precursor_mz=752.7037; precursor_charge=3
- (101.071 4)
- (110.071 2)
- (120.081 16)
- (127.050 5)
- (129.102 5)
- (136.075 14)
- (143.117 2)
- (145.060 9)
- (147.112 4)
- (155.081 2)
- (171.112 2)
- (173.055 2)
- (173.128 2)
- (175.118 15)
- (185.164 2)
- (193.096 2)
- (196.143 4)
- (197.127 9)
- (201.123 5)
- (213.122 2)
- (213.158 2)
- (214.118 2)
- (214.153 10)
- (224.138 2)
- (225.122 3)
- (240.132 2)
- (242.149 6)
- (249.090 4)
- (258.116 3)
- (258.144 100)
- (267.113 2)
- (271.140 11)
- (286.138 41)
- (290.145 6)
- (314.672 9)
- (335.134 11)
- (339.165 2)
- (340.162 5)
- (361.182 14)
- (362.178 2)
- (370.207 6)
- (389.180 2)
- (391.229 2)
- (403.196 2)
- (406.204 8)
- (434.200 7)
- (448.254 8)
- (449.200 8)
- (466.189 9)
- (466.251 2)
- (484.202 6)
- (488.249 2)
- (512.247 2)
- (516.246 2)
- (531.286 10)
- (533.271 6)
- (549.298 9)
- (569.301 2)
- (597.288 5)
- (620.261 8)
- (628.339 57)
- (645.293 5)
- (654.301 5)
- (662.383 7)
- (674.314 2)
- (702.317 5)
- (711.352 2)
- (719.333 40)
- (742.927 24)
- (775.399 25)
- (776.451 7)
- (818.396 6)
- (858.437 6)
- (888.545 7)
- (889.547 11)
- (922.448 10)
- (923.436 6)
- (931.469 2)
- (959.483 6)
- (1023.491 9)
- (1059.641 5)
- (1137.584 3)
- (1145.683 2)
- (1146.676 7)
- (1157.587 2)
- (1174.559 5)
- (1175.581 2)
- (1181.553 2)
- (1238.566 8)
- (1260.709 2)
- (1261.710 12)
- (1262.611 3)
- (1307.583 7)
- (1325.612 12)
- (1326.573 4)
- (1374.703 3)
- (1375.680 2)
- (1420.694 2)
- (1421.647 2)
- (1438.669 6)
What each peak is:
175.118	y1 +R
290.145	y2 +D
361.182	y3 +A
531.286	y5 +GI
628.339	y6 +P
314.672	y6^2
775.399	y7 +F
922.448	y8 +M(ox)
1023.491	y9 +T
512.247	y9^2
1181.553	y11 +GT
1238.566	y12 +G
1325.612	y13 +S
173.055	b1 +(cam)-D
286.138	b2 +L
449.200	b3 +Y
620.261	b5 +GN
719.333	b6 +V
818.396	b7 +V
1307.583	y13-H2O
654.301	y13-H2O^2
1374.703	y14-CH4SO
1420.694	y14-H2O
1421.647	y14-NH3
702.317	b6-NH3
145.060	a1
258.144	a2
143.117	int. GI-CO
155.081	int. PG
171.112	int. GI
173.128	int. LS-CO
185.164	int. VL-CO
201.123	int. LS
213.158	int. VL
214.118	int. NV
242.149	int. GIA
249.090	int. TM(ox)
271.140	int. GNV
335.134	int. YGN
370.207	int. GNVV
434.200	int. YGNV
120.081	immonium F
136.075	immonium Y
Best candidate: (cam)-DLYGNVVLSGGTTM(ox)FPGIADR
Certainty: 75%
Also possible: D(cam)LYGNVVLSGGTTM(ox)FPGIADR - 15%
The peaks do not settle the modification site.

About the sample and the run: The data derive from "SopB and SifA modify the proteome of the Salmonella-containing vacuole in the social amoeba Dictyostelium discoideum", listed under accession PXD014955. The study's record names Dictyostelium discoideum and Salmonella enterica subsp. enterica serovar Typhimurium str. 14028S. Sample details: fraction: gel slice 7. Enzymatic digestion was performed using trypsin. Acquired on Q Exactive with HCD.